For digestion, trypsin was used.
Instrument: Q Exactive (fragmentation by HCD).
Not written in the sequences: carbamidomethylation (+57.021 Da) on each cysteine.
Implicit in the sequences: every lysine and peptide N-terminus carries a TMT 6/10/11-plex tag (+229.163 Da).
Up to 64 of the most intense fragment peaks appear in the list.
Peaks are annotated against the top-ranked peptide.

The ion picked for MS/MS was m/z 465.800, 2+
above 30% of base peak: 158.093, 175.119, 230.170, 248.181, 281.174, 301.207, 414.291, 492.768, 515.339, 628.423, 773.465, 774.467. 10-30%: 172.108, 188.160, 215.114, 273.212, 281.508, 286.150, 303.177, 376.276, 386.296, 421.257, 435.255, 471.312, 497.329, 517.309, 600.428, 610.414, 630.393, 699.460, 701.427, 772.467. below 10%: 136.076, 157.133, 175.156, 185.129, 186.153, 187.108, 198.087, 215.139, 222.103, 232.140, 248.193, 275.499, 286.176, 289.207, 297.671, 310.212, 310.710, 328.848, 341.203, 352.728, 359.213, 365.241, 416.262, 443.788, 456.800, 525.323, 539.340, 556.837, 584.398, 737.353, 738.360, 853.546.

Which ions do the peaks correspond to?
175.12: y1, 232.14: y2, 303.18: y3, 416.26: y4, 517.31: y5, 630.39: y6, 301.21: b1, 414.29: b2, 515.34: b3, 628.42: b4, 699.46: b5, 158.09: y1-17, 215.11: y2-17, 286.15: y3-17, 497.33: b3-18, 610.41: b4-18, 273.21: a1, 386.30: a2, 600.43: a4, 157.13: int. IA-28, 185.13: int. IA, 215.14: int. IT, 286.18: int. TIA, 230.17: intact tag

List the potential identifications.
1. AITIAGR (confidence 99%)

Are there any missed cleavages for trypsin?
None present.

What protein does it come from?
Dihydropyrimidinase-related protein 1 (CRMP1, Q14194), residues 239 to 245.